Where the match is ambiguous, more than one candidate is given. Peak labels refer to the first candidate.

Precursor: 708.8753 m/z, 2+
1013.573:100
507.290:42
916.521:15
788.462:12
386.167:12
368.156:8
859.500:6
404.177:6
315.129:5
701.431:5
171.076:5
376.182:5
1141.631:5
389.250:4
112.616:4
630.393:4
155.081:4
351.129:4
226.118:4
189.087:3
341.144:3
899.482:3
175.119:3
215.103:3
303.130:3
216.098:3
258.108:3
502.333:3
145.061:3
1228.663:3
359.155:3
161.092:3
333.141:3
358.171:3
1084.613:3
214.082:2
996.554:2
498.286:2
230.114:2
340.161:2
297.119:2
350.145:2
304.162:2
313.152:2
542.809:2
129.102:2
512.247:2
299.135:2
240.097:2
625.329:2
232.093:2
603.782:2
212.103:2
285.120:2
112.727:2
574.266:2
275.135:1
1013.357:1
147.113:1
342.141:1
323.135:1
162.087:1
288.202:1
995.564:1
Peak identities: y1 (175.119) | y2 (288.202) | y3 (389.250) | y4 (502.333) | y5 (630.393) | y6 (701.431) | y7 (788.462) | y8 (859.500) | y9 (916.521) | y10 (1013.573) | y10++ (507.290) | y11 (1084.613) | y11++ (542.809) | y12 (1141.631) | y13 (1228.663) | b2 (189.087) | b4 (333.141) | b5 (404.177) | y10-H2O (995.564) | y10-NH3 (996.554) | y10-H2O++ (498.286) | b2-H2O (171.076) | b3-H2O (258.108) | b4-H2O (315.129) | b5-H2O (386.167) | a2 (161.092) | a5 (376.182) | internal SG (145.061) | internal PG (155.081) | internal ASA-H2O (212.103) | internal SSG-H2O (214.082) | internal SGA (216.098) | internal GAP (226.118) | internal ASA (230.114) | internal SSG (232.093) | internal SSGA (303.130) | internal SGAP (313.152) | internal ASAQ (358.171) | internal PGASAQ (512.247)
Matches:
  TSSGAPGASAQITIR (prob. 0.99)
Modified residues: none
Error: -0.6 ppm
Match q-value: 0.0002
Protein: Putative membrane protein (PBR_2390, D8DUB4)
Position in protein: 151-165
Species: Segatella baroniae

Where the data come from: The material is from Segatella baroniae B14. The sample: strain: B14; material: cells; medium: M2-B. Digestion: trypsin. How were the spectra acquired? On Q Exactive HF, using HCD.